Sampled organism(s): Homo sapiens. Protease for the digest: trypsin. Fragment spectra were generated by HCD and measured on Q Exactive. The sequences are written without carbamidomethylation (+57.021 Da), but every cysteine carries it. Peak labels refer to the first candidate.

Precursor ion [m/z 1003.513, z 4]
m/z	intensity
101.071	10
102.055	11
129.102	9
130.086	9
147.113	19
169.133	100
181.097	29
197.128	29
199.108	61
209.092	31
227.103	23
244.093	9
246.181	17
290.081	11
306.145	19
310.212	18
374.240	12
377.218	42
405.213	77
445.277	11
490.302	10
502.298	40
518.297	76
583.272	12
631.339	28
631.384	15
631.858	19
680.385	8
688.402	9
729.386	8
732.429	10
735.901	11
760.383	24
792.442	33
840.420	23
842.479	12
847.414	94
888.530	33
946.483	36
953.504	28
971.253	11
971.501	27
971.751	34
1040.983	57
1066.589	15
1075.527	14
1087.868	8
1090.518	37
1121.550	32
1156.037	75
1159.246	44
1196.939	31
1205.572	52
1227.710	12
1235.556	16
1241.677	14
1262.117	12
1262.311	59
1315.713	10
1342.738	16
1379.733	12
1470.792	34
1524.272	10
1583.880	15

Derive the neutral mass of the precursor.
From (m/z − 1.00728) × 4 we get 4010.023 Da.

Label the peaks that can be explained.
101.071 → Imm-Q
102.055 → a1
129.102 → y1-H2O
130.086 → y1-NH3
147.113 → y1
169.133 → internal-PV-CO
197.128 → internal-PV
199.108 → a2
209.092 → b2-H2O
227.103 → b2
244.093 → internal-DQ
246.181 → y2
290.081 → internal-EC
306.145 → b3-H2O
310.212 → internal-PVL
374.240 → y3
405.213 → b4-H2O
445.277 → y4
502.298 → y5
518.297 → b5-H2O
583.272 → internal-PLEDQ
631.339 → y6
631.384 → b6-H2O
732.429 → b7-H2O
735.901 → b13-H2O^2+
760.383 → y7
792.442 → b14-H2O^2+
847.414 → y8
888.530 → b8-H2O
946.483 → y9
971.253 → y34^4+
971.501 → y34^4+ isotope
971.751 → y34^4+ 2nd isotope
1040.983 → y18^2+
1075.527 → y10
1087.868 → y28^3+
1090.518 → y19^2+
1121.550 → y29^3+
1156.037 → y20^2+
1159.246 → y30^3+
1196.939 → y31^3+
1205.572 → y21^2+
1227.710 → b11-H2O
1235.556 → y11
1241.677 → b22-H2O^2+
1262.117 → y22^2+
1262.311 → y33^3+
1315.713 → b23-NH3^2+
1342.738 → b12-H2O
1379.733 → b24-H2O^2+
1470.792 → b13-H2O
1524.272 → b26-H2O^2+
1583.880 → b14-H2O

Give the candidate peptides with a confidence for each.
EPPVLITRPLEDQLVMVGQRVEFECEVSEEGAQVK 99%